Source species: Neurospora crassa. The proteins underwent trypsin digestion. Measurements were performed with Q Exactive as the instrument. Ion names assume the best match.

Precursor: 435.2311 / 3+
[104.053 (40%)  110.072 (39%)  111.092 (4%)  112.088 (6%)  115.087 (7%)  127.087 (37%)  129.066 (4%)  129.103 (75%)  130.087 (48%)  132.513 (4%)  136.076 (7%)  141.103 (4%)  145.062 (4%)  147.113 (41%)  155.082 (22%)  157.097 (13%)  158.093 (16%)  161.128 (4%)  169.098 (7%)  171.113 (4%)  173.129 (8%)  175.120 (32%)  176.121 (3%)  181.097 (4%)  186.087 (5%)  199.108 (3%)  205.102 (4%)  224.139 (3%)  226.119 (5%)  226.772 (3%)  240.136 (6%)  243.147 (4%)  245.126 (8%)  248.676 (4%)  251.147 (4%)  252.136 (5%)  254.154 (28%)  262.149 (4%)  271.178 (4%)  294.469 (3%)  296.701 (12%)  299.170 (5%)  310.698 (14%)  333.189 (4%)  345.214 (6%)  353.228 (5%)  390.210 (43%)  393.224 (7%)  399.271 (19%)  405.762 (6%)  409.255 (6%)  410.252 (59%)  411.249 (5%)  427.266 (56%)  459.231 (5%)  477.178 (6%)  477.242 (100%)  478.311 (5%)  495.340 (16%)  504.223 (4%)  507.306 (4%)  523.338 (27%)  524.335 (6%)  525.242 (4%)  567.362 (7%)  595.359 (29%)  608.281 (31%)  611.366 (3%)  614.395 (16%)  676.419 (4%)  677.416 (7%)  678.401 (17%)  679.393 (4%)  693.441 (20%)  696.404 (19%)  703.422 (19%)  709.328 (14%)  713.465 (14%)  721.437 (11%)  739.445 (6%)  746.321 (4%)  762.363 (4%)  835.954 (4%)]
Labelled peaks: y1+ +R 175.12 | y2+ +S 262.15 | y3+ +A 333.19 | y4+ +G 390.21 | y5+ +S 477.24 | y6+ +M 608.28 | y7+ +T 709.33 | b3+ +KGG 243.15 | b5+ +AL 427.27 | b7+ +PA 595.36 | b8+ +T 696.40 | y1-NH3+ 158.09 | y2-NH3+ 245.13 | y5-H2O+ 459.23 | y8-H2O+ 762.36 | b2-NH3+ 169.10 | b3-NH3+ 226.12 | b5-H2O+ 409.26 | b6-NH3++ 254.15 | b8-H2O+ 678.40 | a5+ 399.27 | a7+ 567.36 | internal GGA 186.09 | internal GGAL 299.17 | imm. M 104.05 | imm. R-NH3 112.09 | y1+ M+1 176.12
Shortlist:
  KGGALPATMSGASR, firm
PTMs: none; Formula: C53H94N18O18S; Precursor mass error: +0.0 ppm; Share of listed intensity explained: 44%; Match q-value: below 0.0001; Source protein: Microtubule-associated protein RP/EB family member 1 (NCU00243, Q7RZW8); Protein positions: 118-131